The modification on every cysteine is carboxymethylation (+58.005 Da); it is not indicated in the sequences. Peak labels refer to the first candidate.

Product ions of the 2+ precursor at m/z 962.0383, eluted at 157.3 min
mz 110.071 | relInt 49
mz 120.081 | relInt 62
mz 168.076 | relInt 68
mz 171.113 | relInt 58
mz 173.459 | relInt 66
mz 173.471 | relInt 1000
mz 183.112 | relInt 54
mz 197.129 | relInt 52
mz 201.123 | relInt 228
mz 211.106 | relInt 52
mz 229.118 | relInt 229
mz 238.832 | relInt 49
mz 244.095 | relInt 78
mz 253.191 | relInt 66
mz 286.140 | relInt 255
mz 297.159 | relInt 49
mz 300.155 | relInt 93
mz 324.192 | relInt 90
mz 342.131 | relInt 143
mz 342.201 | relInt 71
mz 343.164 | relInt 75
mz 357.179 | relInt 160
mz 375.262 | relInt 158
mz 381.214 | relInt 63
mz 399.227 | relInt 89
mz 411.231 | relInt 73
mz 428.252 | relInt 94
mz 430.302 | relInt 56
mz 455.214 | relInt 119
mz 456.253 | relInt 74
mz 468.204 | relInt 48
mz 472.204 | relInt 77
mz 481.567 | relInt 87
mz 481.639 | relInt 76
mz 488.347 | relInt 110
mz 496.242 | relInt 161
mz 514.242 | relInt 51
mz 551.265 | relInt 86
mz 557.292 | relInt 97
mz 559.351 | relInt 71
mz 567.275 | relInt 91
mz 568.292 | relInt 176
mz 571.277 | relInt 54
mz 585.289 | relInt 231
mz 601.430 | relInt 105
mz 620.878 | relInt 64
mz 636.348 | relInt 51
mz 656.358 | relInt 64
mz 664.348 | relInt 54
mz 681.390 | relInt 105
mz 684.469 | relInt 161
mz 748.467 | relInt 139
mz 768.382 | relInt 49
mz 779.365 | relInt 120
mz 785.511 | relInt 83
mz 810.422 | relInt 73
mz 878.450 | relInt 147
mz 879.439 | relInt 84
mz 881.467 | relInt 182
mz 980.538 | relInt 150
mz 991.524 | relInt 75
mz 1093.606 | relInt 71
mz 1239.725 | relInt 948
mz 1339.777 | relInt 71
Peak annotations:
430.30: y4
559.35: y5 +E
785.51: y7 +LI
1239.73: y11
229.12: b2 +EV
342.20: b3 +L
399.23: b4 +G
514.24: b5 +D
585.29: b6 +A
211.11: b2-18
324.19: b3-18
381.21: b4-18
496.24: b5-18
567.28: b6-18
201.12: a2
557.29: a6
244.10: int GDA
286.14: int LGD
300.16: int EAV
342.13: int PDE
357.18: int LGDA
455.21: int PDEI
Potential peptides: {"EVLGDAVPDEILIEAVLK": 0.99}
Calculated monoisotopic mass: 1922.0612 Da
Matched intensity: 43%
Bonds covered: 9 of 17
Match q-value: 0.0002
Protein: HBS1-like protein (HBS1L, Q9Y450)
Position in protein: 90-107
Protein's organism: Homo sapiens
Measured neutral mass: 1922.062 Da

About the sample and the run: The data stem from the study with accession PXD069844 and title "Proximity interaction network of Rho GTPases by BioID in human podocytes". Derived from Homo sapiens. Sample conditions: material: immortalized podocytes, streptavidin pulldown. Protease: trypsin. The instrument was Orbitrap Fusion.